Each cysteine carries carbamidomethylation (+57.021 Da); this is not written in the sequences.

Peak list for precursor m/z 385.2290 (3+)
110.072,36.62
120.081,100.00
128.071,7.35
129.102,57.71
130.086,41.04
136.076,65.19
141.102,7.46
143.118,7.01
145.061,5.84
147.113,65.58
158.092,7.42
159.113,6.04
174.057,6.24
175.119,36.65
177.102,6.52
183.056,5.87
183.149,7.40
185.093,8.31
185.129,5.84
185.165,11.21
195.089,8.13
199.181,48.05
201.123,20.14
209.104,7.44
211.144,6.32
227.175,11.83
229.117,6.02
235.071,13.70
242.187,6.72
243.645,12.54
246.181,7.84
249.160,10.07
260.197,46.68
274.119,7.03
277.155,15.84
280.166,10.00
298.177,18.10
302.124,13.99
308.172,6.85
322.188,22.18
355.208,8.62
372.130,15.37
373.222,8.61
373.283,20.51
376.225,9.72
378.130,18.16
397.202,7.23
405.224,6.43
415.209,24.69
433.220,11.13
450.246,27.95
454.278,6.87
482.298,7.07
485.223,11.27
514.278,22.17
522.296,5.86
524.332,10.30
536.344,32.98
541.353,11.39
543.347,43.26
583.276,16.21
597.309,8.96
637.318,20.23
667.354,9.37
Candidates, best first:
1) NPGHIVYLLK - 0.90
PTMs: none
Precursor mass error: -0.3 ppm
Matched intensity: 35%
Bond coverage: 4 of 9
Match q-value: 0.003
Order taken from the database: N1-V6
Peak labels: H immonium (110.072) | y1-H2O (129.102) | y1-NH3 (130.086) | Y immonium (136.076) | y1 (147.113) | y2-H2O (242.187) | y2 (260.197) | int GHI (308.172) | y3 (373.283) | int IVY (376.225) | int PGHI (405.224) | y4 (536.344) | int PGHIVY (667.354)

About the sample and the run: The study covers Spodoptera frugiperda and Trichoplusia ni. Sample conditions: strain: Sf21; material: cells; extract: tryptic peptides, high pH reversed-phase prefractionated; method: MaxQuant Andromeda peak list, HCD FTMS. Digest: trypsin. Peaks come from MaxQuant's processed lists, in which most multiply charged fragments are given as 1+.